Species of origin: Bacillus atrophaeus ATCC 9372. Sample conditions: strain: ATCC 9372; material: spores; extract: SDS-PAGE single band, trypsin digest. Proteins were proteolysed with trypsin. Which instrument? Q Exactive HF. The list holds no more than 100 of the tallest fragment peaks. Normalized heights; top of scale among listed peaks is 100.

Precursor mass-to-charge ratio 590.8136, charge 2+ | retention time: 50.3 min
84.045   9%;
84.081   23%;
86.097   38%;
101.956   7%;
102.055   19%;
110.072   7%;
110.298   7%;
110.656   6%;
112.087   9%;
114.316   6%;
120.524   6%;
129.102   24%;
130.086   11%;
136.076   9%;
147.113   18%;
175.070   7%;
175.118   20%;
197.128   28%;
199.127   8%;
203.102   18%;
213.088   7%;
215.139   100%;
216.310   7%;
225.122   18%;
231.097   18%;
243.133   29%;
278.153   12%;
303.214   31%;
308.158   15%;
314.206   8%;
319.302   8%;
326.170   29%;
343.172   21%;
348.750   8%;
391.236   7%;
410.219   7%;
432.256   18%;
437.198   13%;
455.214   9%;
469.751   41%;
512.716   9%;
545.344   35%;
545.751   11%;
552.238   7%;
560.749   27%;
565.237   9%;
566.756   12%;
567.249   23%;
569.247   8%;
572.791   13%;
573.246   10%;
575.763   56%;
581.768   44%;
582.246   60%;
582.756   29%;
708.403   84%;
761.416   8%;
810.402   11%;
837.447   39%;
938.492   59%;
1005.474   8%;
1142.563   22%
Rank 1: ELTEYIERK
Reliability: secure
Alternatives: none
Molecular formula: C52H85N13O18
Calculated monoisotopic mass: 1179.6136 Da
Explained intensity: 55%
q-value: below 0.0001
Protein match: Pyruvate oxidase (BATR1942_20900, A0ABN3ZHM6)
Position in protein: 320-328
Order not fixed by the main ion series: E1-L2
Interpreted peaks:
215.139: a2
708.403: y5
938.492: y7
469.751: y7(2+)
837.447: y6
86.097: imm L/I
545.344: y4
303.214: y2
326.170: b3-H2O
243.133: b2
129.102: y1-H2O
84.081: imm K-NH3
102.055: a1
432.256: y3
203.102: internal TE-CO
231.097: internal TE
147.113: y1
225.122: b2-H2O
130.086: y1-NH3
84.045: imm E-H2O
136.076: imm Y
455.214: b4-H2O
112.087: imm R-NH3
213.088: internal TE-H2O
410.219: y6-H2O(2+)